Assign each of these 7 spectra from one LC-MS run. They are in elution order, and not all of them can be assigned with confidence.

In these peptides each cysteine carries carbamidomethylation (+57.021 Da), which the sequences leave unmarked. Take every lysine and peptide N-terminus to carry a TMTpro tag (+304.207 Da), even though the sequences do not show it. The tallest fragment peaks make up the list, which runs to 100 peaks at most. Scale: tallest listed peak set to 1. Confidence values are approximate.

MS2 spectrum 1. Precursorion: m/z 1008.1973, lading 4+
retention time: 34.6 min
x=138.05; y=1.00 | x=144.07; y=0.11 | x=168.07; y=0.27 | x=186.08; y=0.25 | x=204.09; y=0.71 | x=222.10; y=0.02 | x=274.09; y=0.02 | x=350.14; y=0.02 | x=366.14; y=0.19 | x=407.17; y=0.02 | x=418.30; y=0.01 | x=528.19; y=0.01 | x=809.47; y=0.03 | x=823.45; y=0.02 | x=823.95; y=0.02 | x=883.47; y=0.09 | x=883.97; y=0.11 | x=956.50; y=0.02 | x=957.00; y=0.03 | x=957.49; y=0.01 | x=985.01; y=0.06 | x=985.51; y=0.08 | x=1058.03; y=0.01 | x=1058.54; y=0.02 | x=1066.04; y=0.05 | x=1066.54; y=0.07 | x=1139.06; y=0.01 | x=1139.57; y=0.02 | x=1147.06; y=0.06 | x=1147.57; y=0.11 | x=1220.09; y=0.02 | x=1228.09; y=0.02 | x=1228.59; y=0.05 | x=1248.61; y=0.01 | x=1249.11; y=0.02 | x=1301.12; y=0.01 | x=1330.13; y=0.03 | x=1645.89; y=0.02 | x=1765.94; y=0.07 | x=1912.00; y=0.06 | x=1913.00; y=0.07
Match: LYLDHNNLTR plus an N-glycan near 2467 Da; its composition is open, 90%
Fragment matches: HexNAc fragment oxonium (138.05), HexNAc fragment oxonium (144.07), HexNAc-2H2O oxonium (168.07), HexNAc-H2O oxonium (186.08), HexNAc oxonium (204.09), HexHexNAc oxonium (366.14), b1 (418.30), Hex2HexNAc oxonium (528.19), b4 (809.47), Y1^2 (883.47), Y1^2 13C (883.97), Y1+Fuc^2 (956.50), Y1+Fuc^2 13C (957.00), Y2^2 (985.01), Y2^2 13C (985.51), Y2+Fuc^2 (1058.03), Y2+Fuc^2 13C (1058.54), Y3^2 (1066.04), Y3^2 13C (1066.54), Y4^2 (1147.06), Y4^2 13C (1147.57), Y5^2 (1228.09), Y5^2 13C (1228.59), Y1 (1765.94), Y1+Fuc (1912.00), Y1+Fuc 13C (1913.00)

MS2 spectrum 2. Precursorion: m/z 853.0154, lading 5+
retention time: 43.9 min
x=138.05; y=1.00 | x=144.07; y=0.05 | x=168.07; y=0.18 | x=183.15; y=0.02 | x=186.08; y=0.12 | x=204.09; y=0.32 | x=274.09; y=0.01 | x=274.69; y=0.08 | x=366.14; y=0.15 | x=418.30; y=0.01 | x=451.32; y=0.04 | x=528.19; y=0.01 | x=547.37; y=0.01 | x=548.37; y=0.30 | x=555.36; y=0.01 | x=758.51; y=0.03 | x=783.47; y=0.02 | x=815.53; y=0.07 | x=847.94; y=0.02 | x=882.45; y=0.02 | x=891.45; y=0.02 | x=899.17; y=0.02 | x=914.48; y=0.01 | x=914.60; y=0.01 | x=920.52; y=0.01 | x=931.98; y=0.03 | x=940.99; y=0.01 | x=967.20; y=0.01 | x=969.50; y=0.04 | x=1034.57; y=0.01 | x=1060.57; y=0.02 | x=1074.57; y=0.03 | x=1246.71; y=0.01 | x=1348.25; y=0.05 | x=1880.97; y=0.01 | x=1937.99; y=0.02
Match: unknown

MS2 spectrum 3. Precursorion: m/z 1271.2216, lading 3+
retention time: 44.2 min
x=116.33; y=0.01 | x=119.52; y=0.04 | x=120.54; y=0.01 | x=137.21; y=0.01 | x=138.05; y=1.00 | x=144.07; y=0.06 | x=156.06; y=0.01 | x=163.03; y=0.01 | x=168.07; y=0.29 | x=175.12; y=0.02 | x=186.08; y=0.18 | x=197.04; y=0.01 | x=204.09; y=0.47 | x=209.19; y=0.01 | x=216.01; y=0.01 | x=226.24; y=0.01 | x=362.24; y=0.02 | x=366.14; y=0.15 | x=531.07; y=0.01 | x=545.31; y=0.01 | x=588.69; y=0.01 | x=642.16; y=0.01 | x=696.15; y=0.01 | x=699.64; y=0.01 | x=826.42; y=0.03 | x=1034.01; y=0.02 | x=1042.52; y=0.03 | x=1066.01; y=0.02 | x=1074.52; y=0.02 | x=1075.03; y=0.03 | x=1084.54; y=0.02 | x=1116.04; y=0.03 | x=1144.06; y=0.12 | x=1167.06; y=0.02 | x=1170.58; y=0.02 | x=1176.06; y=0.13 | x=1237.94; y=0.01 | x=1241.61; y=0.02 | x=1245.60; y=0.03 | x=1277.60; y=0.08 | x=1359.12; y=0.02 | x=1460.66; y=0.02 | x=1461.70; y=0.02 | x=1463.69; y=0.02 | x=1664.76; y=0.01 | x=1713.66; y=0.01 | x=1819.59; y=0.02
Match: GTFTDCALAN[+1663.6082]M[+15.9949]TEQIR, 90%
Fragment matches: HexNAc fragment oxonium (138.05), HexNAc fragment oxonium (144.07), HexNAc-2H2O oxonium (168.07), y1 (175.12), HexNAc-H2O oxonium (186.08), HexNAc oxonium (204.09), b1 (362.24), HexHexNAc oxonium (366.14), y4 (545.31), b5 (826.42), y9-NH3 (1074.52), b8 (1170.58), Y1^2 (1176.06), b9 (1241.61), Y2^2 (1277.60)

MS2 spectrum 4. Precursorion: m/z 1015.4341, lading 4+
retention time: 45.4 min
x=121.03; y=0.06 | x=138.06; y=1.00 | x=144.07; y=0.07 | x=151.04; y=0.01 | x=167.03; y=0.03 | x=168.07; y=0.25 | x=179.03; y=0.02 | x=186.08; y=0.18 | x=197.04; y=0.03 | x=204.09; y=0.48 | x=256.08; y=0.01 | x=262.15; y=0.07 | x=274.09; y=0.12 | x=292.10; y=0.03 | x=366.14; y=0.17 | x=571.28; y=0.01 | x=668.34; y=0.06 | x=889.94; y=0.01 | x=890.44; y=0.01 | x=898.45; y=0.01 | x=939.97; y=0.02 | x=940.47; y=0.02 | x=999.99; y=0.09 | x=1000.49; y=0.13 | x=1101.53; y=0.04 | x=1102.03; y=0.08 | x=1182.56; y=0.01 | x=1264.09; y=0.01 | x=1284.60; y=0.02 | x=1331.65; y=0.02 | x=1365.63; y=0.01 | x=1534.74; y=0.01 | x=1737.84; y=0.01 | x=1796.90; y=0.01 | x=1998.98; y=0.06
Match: FENQTGFPPPDSR plus an N-glycan near 2263 Da; its composition is open, 90%
Fragment matches: HexNAc fragment oxonium (138.06), HexNAc fragment oxonium (144.07), HexNAc-2H2O oxonium (168.07), HexNAc-H2O oxonium (186.08), HexNAc oxonium (204.09), y2 (262.15), NeuAc-H2O oxonium (274.09), NeuAc oxonium (292.10), HexHexNAc oxonium (366.14), y5 (571.28), y6 (668.34), Y0^2 (898.45), Y1^2 (999.99), Y1^2 13C (1000.49), y10 (1101.53), Y3^2 (1182.56), Y1 (1998.98)

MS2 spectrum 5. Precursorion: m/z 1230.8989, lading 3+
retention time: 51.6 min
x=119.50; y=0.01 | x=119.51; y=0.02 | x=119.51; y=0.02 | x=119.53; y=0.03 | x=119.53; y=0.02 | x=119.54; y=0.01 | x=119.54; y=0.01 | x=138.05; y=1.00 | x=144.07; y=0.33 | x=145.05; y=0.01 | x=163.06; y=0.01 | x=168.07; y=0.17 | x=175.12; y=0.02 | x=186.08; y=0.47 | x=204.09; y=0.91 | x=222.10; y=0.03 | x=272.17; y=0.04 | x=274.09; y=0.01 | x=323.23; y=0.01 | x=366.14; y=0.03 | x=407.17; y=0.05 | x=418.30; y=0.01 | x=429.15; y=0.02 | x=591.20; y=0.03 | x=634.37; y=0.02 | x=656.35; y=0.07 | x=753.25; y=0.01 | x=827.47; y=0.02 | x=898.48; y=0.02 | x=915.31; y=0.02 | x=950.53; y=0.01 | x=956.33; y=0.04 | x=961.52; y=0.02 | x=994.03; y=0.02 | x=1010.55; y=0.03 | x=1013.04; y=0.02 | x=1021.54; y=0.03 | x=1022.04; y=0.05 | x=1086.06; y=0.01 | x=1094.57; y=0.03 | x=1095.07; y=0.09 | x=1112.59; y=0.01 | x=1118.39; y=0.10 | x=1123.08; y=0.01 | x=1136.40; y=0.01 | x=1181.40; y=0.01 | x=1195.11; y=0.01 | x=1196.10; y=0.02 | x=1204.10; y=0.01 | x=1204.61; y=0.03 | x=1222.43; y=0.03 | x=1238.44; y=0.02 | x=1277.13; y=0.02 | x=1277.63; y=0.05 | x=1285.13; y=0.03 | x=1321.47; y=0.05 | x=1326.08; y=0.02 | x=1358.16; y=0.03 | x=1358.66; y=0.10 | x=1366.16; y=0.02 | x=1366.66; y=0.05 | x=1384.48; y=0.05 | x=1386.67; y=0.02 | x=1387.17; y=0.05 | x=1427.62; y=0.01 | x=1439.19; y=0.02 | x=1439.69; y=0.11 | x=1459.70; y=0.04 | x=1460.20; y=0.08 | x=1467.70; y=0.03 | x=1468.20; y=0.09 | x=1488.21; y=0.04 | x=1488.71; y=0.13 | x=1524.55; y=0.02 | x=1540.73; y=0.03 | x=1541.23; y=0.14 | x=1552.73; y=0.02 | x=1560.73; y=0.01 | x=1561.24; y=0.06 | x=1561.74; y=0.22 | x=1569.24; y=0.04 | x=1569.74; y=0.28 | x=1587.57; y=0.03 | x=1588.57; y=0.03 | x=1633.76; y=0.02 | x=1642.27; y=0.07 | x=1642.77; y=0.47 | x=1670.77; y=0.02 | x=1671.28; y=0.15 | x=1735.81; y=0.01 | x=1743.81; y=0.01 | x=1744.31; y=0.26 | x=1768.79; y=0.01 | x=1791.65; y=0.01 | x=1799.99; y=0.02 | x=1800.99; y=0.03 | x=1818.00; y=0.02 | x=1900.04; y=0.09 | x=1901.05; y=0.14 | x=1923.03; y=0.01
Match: no peptide assigned

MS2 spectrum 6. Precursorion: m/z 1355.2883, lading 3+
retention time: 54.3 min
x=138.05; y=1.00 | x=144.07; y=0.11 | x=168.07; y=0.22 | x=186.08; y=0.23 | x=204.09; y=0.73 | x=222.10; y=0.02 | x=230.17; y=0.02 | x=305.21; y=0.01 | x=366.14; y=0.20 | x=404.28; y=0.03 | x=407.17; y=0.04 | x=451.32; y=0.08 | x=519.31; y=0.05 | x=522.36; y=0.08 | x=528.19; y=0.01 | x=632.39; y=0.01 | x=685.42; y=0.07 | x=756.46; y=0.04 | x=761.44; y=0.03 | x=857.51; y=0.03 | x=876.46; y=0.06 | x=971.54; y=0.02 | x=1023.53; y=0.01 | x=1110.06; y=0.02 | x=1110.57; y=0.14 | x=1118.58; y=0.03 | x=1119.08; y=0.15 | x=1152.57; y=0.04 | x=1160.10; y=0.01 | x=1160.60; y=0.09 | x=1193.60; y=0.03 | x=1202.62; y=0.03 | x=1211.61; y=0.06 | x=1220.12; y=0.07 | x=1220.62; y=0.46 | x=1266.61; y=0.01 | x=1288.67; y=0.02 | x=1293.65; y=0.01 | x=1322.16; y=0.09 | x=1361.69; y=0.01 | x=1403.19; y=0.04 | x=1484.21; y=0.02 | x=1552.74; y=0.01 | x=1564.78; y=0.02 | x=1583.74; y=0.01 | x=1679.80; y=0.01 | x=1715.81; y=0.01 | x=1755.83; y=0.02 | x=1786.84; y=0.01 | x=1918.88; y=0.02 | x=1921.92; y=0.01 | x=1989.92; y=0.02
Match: VDLEDFENNTAYAK with an N-glycan of about 1826 Da, composition not settled, taking the precursor as the M+1 isotope peak, 90%
Fragment matches: HexNAc fragment oxonium (138.05), HexNAc fragment oxonium (144.07), HexNAc-2H2O oxonium (168.07), HexNAc-H2O oxonium (186.08), HexNAc oxonium (204.09), intact tag (305.21), HexHexNAc oxonium (366.14), b1 (404.28), y1 (451.32), b2 (519.31), y2 (522.36), Hex2HexNAc oxonium (528.19), b3 (632.39), y3 (685.42), y4 (756.46), b4 (761.44), y5 (857.51), b5 (876.46), y6 (971.54), b6 (1023.53), Y0^2 (1119.08), b7 (1152.57), Y1^2 (1220.62), b8 (1266.61), Y2^2 (1322.16), y9 (1361.69), Y3^2 (1403.19), Y4^2 (1484.21), b11 (1552.74), b12 (1715.81), b13 (1786.84)

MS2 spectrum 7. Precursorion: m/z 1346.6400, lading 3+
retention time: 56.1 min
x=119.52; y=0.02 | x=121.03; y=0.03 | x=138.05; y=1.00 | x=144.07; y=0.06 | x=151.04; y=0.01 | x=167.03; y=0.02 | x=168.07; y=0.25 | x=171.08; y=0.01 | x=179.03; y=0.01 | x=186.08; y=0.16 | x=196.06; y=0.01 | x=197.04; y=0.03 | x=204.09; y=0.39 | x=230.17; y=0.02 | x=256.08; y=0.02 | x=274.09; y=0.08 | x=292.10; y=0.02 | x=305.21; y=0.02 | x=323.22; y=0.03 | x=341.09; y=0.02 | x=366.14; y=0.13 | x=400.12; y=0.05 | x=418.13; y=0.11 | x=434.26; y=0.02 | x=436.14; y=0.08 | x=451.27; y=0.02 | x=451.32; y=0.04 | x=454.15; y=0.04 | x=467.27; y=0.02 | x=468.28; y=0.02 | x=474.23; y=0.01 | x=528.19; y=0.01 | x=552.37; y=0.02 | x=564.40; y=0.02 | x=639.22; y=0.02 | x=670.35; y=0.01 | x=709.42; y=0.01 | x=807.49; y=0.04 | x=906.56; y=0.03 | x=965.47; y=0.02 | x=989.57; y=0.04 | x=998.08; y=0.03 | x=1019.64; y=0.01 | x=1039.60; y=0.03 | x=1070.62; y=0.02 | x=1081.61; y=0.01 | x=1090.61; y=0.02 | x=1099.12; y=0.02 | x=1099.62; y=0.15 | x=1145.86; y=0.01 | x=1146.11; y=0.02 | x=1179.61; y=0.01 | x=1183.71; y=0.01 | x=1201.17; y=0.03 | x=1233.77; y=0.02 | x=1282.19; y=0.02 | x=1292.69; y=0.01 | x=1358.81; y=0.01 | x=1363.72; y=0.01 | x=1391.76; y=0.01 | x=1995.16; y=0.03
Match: EVN[+2042.7196]DTLLVNELK, 90%
Fragment matches: HexNAc fragment oxonium (138.05), HexNAc fragment oxonium (144.07), HexNAc-2H2O oxonium (168.07), HexNAc-H2O oxonium (186.08), HexNAc oxonium (204.09), NeuAc-H2O oxonium (274.09), NeuAc oxonium (292.10), intact tag (305.21), HexHexNAc oxonium (366.14), b1 (434.26), y1 (451.32), Hex2HexNAc oxonium (528.19), y2 (564.40), y4 (807.49), y5 (906.56), Y0^2 (998.08), y6 (1019.64), Y1^2 (1099.62), Y2^2 (1201.17), y8 (1233.77), Y3^2 (1282.19), Y0 (1995.16)

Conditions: The sample under study is from Homo sapiens. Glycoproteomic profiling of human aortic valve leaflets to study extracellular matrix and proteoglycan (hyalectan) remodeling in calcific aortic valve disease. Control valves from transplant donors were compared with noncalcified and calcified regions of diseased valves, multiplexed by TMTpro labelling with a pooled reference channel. Recorded for this sample: material: aortic valve leaflet; extract: guanidine HCl extract, glycopeptide enriched (HILIC-Z); multiplexed groups: control valve, noncalcified and calcified regions of diseased valve, pooled reference. The peptides come from proteins digested with trypsin. Spectra were recorded on Orbitrap Ascend using HCD fragmentation.